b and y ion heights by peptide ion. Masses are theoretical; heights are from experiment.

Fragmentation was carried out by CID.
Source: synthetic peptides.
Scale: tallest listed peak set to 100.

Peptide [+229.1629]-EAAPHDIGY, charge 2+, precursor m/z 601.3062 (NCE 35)
239.103	1	y2
359.213	1	b1
368.203	8	b5^2+
425.716	100	b6^2+
430.250	1	b2
467.214	2	y4
482.258	42	b7^2+
501.287	17	b3
510.769	45	b8^2+
701.325	6	y6
735.399	6	b5
850.426	4	b6

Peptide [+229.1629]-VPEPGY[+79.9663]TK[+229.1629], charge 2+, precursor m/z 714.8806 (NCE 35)
329.239	57	b1
376.276	5	y1
426.291	1	b2
437.717	26	y5^2+
477.323	5	y2
502.239	1	y6^2+
550.765	11	y7^2+
555.334	47	b3
652.387	2	b4
720.353	2	y3
777.375	4	y4
874.427	70	y5
952.438	2	b6
1003.470	10	y6
1053.486	1	b7
1100.523	100	y7

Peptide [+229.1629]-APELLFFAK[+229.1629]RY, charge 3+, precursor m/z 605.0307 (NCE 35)
301.207	15	b1
383.742	2	y4^2+
457.276	4	y5^2+
527.303	17	b3
530.811	6	y6^2+
587.353	7	y7^2+
640.387	20	b4
643.895	39	y8^2+
695.440	2	y3
708.416	2	y9^2+
738.455	7	b9^2+
753.471	25	b5
756.942	100	y10^2+
766.477	2	y4
900.539	11	b6
913.546	4	y5
1047.608	2	b7
1060.614	3	y6
1173.698	1	y7

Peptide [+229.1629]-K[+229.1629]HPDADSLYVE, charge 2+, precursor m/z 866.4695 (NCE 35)
410.192	1	y3
561.819	42	b6^2+
573.259	1	y10^2+
587.428	10	b1
605.335	8	b7^2+
661.877	34	b8^2+
724.487	12	b2
725.335	4	y6
743.409	100	b9^2+
792.943	68	b10^2+
796.372	3	y7
821.540	2	b3
936.567	8	b4
1007.604	2	b5
1008.452	3	y9
1122.631	4	b6
1145.511	4	y10
1322.747	1	b8
1485.810	1	b9

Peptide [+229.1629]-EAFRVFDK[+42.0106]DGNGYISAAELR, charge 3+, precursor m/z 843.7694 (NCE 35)
288.203	20	y2
359.213	7	b1
367.213	3	b4^2+
430.250	4	b2
488.283	2	y4
490.282	8	b6^2+
547.795	100	b7^2+
559.320	5	y5
575.796	12	y11^2+
577.318	8	b3
632.848	7	b8^2+
646.352	15	y6
690.361	97	b9^2+
718.362	6	y13^2+
733.419	8	b4
759.436	14	y7
775.876	7	y14^2+
804.404	21	b12^2+
832.488	10	b5
885.936	24	b13^2+
898.944	5	y16^2+
922.499	6	y8
942.478	16	b14^2+
976.995	3	y17^2+
979.556	15	b6
985.994	10	b15^2+
1021.513	7	b16^2+
1050.529	7	y18^2+
1057.031	28	b17^2+
1086.048	13	y19^2+
1093.564	3	y10
1094.583	12	b7
1121.552	51	b18^2+
1150.585	47	y11
1178.095	11	b19^2+
1265.612	7	y12
1379.716	4	b9
1435.718	24	y13
1436.737	26	b10
1770.865	1	b13

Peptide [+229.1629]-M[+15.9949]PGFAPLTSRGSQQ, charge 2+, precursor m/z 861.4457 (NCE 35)
377.206	26	b1
531.280	2	b3
575.290	2	y5
652.355	3	b10^2+
662.322	7	y6
673.347	11	y13^2+
678.348	8	b4
724.382	2	b12^2+
749.385	15	b5
763.369	4	y7
788.411	19	b13^2+
846.438	2	b6
876.453	1	y8
959.522	3	b7
973.506	41	y9
1044.543	18	y10
1060.570	2	b8
1147.602	1	b9
1191.612	5	y11
1248.633	3	y12
1345.686	100	y13
1575.815	1	b13

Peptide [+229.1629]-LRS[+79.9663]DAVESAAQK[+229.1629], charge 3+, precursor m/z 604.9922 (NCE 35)
250.181	3	b2^2+
252.671	2	y2^2+
288.189	3	y3^2+
333.681	4	b3^2+
343.254	4	b1
367.224	5	y5^2+
376.276	49	y1
391.194	36	b4^2+
426.713	36	b5^2+
431.745	3	y6^2+
476.247	54	b6^2+
481.279	5	y7^2+
499.355	6	b2
504.334	48	y2
516.798	6	y8^2+
540.768	54	b7^2+
574.311	23	y9^2+
575.371	100	y3
584.284	51	b8^2+
619.803	11	b9^2+
646.409	24	y4
655.321	46	b10^2+
657.811	7	y10^2+
666.354	2	b3
719.350	46	b11^2+
733.441	33	y5
735.861	7	y11^2+
781.381	7	b4
852.418	5	b5
862.483	24	y6
951.486	6	b6
961.552	9	y7
1032.589	6	y8
1080.529	3	b7
1147.616	1	y9

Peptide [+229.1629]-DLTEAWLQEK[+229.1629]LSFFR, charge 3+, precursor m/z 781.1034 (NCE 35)
322.187	3	y2
345.197	19	b1
458.281	12	b2
469.256	6	y3
513.819	39	y6^2+
556.288	19	y4
559.329	7	b3
578.340	12	y7^2+
642.369	23	y8^2+
669.372	22	y5
688.371	46	b4
698.911	14	y9^2+
759.409	100	b5
791.951	8	y10^2+
827.469	64	y11^2+
836.969	45	b10^2+
891.991	10	y12^2+
893.511	41	b11^2+
937.027	24	b12^2+
942.514	37	y13^2+
945.488	33	b6
999.057	69	y14^2+
1010.561	28	b13^2+
1026.630	17	y6
1058.572	27	b7
1084.096	33	b14^2+
1155.672	8	y7
1186.631	8	b8
1283.731	14	y8
1315.673	10	b9
1396.815	8	y9
1582.894	1	y10
1653.931	2	y11

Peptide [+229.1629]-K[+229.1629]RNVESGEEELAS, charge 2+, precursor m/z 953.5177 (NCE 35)
586.861	1	b6^2+
587.428	2	b1
615.372	3	b7^2+
679.893	19	b8^2+
743.529	3	b2
744.415	29	b9^2+
808.936	100	b10^2+
821.352	2	y8
857.572	7	b3
865.478	59	b11^2+
900.996	74	b12^2+
1085.683	7	b5
1319.607	2	y12
1358.779	2	b8
1616.864	2	b10